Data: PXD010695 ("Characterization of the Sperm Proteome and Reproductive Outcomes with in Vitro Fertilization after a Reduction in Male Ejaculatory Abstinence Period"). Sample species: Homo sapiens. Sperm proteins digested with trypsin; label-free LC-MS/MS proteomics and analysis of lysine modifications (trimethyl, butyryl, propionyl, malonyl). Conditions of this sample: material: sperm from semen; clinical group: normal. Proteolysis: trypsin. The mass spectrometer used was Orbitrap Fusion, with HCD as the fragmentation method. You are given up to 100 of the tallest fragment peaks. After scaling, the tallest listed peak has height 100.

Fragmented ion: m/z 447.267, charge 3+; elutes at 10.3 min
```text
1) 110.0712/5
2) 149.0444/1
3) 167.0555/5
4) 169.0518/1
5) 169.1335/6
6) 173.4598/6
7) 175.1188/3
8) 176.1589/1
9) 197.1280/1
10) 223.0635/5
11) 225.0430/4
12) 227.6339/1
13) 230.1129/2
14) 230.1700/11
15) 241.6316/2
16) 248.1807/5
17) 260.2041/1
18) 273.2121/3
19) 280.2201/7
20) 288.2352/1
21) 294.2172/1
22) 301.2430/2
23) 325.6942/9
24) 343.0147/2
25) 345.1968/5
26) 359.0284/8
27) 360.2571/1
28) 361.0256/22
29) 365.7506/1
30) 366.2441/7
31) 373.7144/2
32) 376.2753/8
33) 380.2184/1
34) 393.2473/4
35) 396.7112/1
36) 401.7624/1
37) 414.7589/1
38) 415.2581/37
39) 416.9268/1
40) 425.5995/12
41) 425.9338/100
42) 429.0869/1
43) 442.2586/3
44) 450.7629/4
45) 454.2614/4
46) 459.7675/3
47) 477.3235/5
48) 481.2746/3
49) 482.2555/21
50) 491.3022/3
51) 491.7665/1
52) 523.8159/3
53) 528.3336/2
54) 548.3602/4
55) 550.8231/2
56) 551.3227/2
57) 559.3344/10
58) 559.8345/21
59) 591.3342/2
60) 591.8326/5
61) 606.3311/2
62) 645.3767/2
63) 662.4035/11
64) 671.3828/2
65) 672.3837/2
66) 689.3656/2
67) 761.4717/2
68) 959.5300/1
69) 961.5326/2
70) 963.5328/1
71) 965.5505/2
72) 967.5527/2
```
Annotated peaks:
- y1, 376.2753
- y2, 477.3235
- y3, 548.3602
- y4, 662.4035
- y5, 761.4717
- b1, 345.1968
- b2, 482.2555
- b2(2+), 241.6316
- b5(2+), 396.7112
- y4-NH3, 645.3767
- a2, 454.2614
- imm(H), 110.0712
- whole tag, 230.1700
Rank 1: (+229.16)-DHPVNATK(+229.16) (confidence 90%)
PTMs: a TMT 6/10/11-plex tag on the N-terminus and a TMT 6/10/11-plex tag on K8
Molecular formula: C53[13C]8H100N14[15N]2O17
Matched intensity: 19%
Backbone bonds with an ion: 7 of 7
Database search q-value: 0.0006
From protein: Uncharacterized protein C12orf71 (C12orf71, A8MTZ7)
Location: 232-239
Protein's organism: Homo sapiens
Measured neutral mass: 1338.779 Da